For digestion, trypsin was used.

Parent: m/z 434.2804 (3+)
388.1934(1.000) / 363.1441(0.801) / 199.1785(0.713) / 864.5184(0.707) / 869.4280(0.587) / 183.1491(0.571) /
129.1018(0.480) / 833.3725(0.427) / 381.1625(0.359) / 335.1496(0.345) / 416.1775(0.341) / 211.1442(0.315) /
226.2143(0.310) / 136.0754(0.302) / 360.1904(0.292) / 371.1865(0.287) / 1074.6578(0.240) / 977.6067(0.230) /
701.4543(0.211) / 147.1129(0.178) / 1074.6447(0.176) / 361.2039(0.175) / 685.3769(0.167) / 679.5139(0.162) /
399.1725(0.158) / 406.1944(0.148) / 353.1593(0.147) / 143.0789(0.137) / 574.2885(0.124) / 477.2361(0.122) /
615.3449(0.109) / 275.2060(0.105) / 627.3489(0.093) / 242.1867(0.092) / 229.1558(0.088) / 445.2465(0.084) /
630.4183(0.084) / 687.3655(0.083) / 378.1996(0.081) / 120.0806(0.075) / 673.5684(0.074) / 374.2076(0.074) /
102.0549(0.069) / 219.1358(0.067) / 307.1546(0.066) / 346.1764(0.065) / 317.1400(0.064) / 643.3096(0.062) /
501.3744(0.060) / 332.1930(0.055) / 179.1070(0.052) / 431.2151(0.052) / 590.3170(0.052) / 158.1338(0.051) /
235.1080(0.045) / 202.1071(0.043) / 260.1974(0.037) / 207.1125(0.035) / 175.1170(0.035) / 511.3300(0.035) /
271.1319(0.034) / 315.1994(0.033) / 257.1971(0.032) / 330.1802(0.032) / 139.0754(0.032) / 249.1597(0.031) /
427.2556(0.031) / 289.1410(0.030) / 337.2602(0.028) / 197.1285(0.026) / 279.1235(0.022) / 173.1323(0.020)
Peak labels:
* 147.1129 = y1+ +K
* 275.2060 = y2+ +K
* 501.3744 = y4+ +IL
* 630.4183 = y5+ +E
* 701.4543 = y6+ +A
* 864.5184 = y7+ +Y
* 977.6067 = y8+ +L
* 1074.6578 = y9+ +P
* 129.1018 = y1-H2O+
* 257.1971 = y2-H2O+
* 199.1785 = a2+
* 374.2076 = PLY internal
* 427.2556 = AEIL internal
* 445.2465 = PLYA internal
* 477.2361 = LYAE internal
* 574.2885 = PLYAE internal
* 102.0549 = immonium E
* 136.0754 = immonium Y
Candidate: ILPLYAEILKK (near certain)
Modified residues: none; Formula: C64H109N13O15; Precursor mass error: +2.1 ppm; Share of listed intensity explained: 31%; Bonds covered: 8 of 10; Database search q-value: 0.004; Observed mass: 1299.819 Da; Order taken from the database: none